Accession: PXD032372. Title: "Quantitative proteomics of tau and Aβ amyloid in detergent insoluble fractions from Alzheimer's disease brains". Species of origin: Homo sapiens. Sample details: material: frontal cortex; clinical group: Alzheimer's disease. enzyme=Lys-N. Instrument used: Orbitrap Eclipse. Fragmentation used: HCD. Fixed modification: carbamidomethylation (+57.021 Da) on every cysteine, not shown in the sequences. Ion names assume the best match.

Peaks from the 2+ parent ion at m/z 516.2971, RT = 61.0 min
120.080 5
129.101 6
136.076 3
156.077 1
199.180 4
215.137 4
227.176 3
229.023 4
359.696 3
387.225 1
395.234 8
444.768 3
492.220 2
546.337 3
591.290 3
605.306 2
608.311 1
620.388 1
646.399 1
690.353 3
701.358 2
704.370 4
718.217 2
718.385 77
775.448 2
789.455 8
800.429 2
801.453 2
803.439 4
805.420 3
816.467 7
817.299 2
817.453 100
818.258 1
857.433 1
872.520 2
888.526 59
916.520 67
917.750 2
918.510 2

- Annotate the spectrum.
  {"y2": 215.137, "y7": 805.420, "b2": 227.176, "b4": 546.337, "b6": 718.385, "b6 2+": 359.696, "b7": 817.453, "b8": 916.520, "b6-NH3": 701.358, "b7-NH3": 800.429, "a2": 199.180, "a7": 789.455, "a8": 888.526, "YRGD internal": 492.220, "imm Y": 136.076}

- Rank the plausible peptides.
  LLYRGDVVP
Match probability: 0.99
Alternatives: none found

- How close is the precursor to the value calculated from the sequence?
  The calculated m/z equals 516.2978; accordingly, the error equals -1.4 ppm.

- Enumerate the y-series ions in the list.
  y2 and y7.